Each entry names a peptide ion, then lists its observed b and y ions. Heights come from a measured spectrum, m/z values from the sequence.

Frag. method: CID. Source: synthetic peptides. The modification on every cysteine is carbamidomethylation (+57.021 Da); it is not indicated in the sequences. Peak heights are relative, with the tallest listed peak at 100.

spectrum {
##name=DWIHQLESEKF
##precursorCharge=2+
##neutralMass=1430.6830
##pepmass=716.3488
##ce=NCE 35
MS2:
294.181|18 [y2]
302.114|33 [b2]
397.203|2 [b6^2]
415.198|6 [b3]
423.224|5 [y3]
505.241|1 [b8^2]
509.254|29 [y8^2]
510.256|46 [y4]
552.257|27 [b4]
565.796|41 [y9^2]
569.762|15 [b9^2]
633.809|25 [b10^2]
639.298|20 [y5]
658.835|69 [y10^2]
680.315|35 [b5]
752.383|29 [y6]
793.399|37 [b6]
880.441|42 [y7]
922.442|85 [b7]
1009.474|17 [b8]
1017.500|100 [y8]
1130.584|20 [y9]
1138.516|73 [b9]
1266.611|5 [b10]
}

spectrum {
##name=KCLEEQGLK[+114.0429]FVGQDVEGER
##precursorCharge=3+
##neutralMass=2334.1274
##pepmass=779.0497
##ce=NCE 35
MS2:
289.133|1 [b2]
295.151|1 [y5^2]
304.162|3 [y2]
361.183|11 [y3]
402.217|4 [b3]
416.693|2 [y7^2]
423.195|3 [b7^2]
445.204|4 [y8^2]
479.737|1 [b8^2]
490.226|14 [y4]
494.738|4 [y9^2]
531.260|9 [b4]
568.273|6 [y10^2]
589.294|20 [y5]
600.806|12 [b9^2]
660.302|19 [b5]
674.340|18 [b10^2]
689.341|18 [y11^2]
704.321|21 [y6]
723.874|43 [b11^2]
745.884|4 [y12^2]
752.385|22 [b12^2]
788.361|13 [b6]
816.414|10 [b13^2]
832.380|12 [y7]
838.424|3 [y14^2]
845.382|11 [b7]
873.928|11 [b14^2]
889.401|100 [y8]
902.945|5 [y15^2]
923.462|13 [b15^2]
958.466|41 [b8]
967.466|7 [y16^2]
987.983|6 [b16^2]
988.469|37 [y9]
1016.494|2 [b17^2]
1024.008|6 [y17^2]
1081.015|5 [b18^2]
1104.024|27 [y18^2]
1135.538|30 [y10]
1200.604|8 [b9]
1377.676|5 [y11]
1547.781|1 [y13]
}

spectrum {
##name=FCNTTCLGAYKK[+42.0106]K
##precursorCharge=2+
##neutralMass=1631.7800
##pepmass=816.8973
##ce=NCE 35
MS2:
308.106|18 [b2]
317.218|34 [y2]
422.149|9 [b3]
425.263|3 [y7^2]
445.313|20 [y3]
505.279|8 [y8^2]
523.197|5 [b4]
555.802|6 [y9^2]
606.326|9 [y10^2]
608.377|40 [y4]
624.245|8 [b5]
658.792|34 [b11^2]
663.348|45 [y11^2]
679.414|21 [y5]
736.435|100 [y6]
743.363|44 [y12^2]
743.844|10 [b12^2]
784.275|23 [b6]
849.519|36 [y7]
897.359|6 [b7]
954.381|2 [b8]
1009.550|71 [y8]
1025.418|5 [b9]
1110.598|56 [y9]
1188.481|9 [b10]
1211.645|25 [y10]
1316.576|7 [b11]
1325.688|44 [y11]
1485.719|2 [y12]
1486.682|21 [b12]
}

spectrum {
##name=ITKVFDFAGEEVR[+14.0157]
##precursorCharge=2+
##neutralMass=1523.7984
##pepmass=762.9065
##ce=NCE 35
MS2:
288.203|2 [y2]
343.234|5 [b3]
352.703|2 [b6^2]
411.211|1 [y7^2]
417.246|8 [y3]
442.302|29 [b4]
468.725|8 [y8^2]
490.266|4 [b9^2]
542.259|5 [y9^2]
546.288|7 [y4]
554.787|3 [b10^2]
589.371|12 [b5]
591.793|5 [y10^2]
603.310|31 [y5]
619.309|3 [b11^2]
655.841|68 [y11^2]
668.843|2 [b12^2]
674.347|29 [y6]
704.398|42 [b6]
706.364|38 [y12^2]
821.415|65 [y7]
851.466|11 [b7]
922.503|15 [b8]
936.442|39 [y8]
979.525|4 [b9]
1083.510|100 [y9]
1108.567|3 [b10]
1182.579|39 [y10]
1237.610|6 [b11]
1310.674|4 [y11]
1336.678|5 [b12]
}

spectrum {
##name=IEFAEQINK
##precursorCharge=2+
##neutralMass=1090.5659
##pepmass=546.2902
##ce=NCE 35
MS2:
243.134|33 [b2]
261.156|6 [y2]
374.240|3 [y3]
390.202|7 [b3]
425.227|10 [y7^2]
461.239|5 [b4]
489.748|2 [y8^2]
502.298|6 [y4]
590.282|5 [b5]
631.341|13 [y5]
702.378|18 [y6]
718.341|6 [b6]
831.425|11 [b7]
849.446|100 [y7]
945.468|6 [b8]
978.489|5 [y8]
}

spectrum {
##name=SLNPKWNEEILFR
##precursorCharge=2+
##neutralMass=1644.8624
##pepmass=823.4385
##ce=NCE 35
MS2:
322.187|3 [y2]
412.219|2 [b4]
435.271|5 [y3]
548.355|8 [y4]
549.764|2 [b9^2]
617.833|15 [y9^2]
666.359|100 [y10^2]
677.398|9 [y5]
723.380|34 [y11^2]
726.393|7 [b6]
779.922|2 [y12^2]
806.441|7 [y6]
920.484|27 [y7]
969.479|2 [b8]
1098.521|3 [b9]
1106.563|54 [y8]
1211.605|2 [b10]
1234.658|4 [y9]
1324.690|2 [b11]
1331.711|21 [y10]
1445.754|2 [y11]
1471.758|1 [b12]
}

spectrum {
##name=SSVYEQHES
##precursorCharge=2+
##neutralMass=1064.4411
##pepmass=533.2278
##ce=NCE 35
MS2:
175.071|7 [b2]
235.092|4 [y2]
274.140|10 [b3]
315.130|4 [y5^2]
372.151|11 [y3]
396.662|4 [y6^2]
416.185|1 [b7^2]
437.203|15 [b4]
446.196|50 [y7^2]
480.707|16 [b8^2]
489.712|9 [y8^2]
500.210|15 [y4]
566.246|5 [b5]
629.253|43 [y5]
694.304|4 [b6]
792.316|100 [y6]
831.363|4 [b7]
891.384|26 [y7]
960.406|2 [b8]
}